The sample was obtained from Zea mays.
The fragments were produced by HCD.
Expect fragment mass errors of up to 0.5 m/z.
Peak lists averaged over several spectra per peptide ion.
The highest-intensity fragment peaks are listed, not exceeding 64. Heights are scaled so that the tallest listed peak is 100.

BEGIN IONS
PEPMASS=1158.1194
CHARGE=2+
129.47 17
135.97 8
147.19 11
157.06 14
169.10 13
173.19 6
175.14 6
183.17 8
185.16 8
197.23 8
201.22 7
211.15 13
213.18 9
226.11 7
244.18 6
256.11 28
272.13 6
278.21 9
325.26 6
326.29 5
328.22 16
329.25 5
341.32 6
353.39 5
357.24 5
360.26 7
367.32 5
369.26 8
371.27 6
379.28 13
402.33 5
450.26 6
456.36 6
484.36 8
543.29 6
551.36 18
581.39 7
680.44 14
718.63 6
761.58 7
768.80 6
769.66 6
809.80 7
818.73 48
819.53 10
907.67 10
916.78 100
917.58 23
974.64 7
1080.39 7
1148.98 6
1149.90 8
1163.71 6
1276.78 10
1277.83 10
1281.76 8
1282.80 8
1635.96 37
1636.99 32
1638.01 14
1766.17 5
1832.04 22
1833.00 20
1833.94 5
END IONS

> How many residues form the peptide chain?
Peptide length = 21 residues.

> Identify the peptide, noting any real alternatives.
* GVVLDPVPFDIERDLVTATMK 99%

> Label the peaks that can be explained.
147.19 -> y1, 157.06 -> b2, 256.11 -> b3, 278.21 -> y2, 341.32 -> a4, 369.26 -> b4, 379.28 -> y3, 450.26 -> y4, 456.36 -> a5, 484.36 -> b5, 551.36 -> y5, 581.39 -> b6, 680.44 -> b7, 818.73 -> y14(2+), 907.67 -> y16-H2O(2+), 916.78 -> y16(2+), 1080.39 -> y19(2+), 1163.71 -> y10, 1276.78 -> y11, 1281.76 -> b12, 1282.80 -> b12 13C, 1635.96 -> y14, 1636.99 -> y14 13C, 1832.04 -> y16, 1833.00 -> y16 13C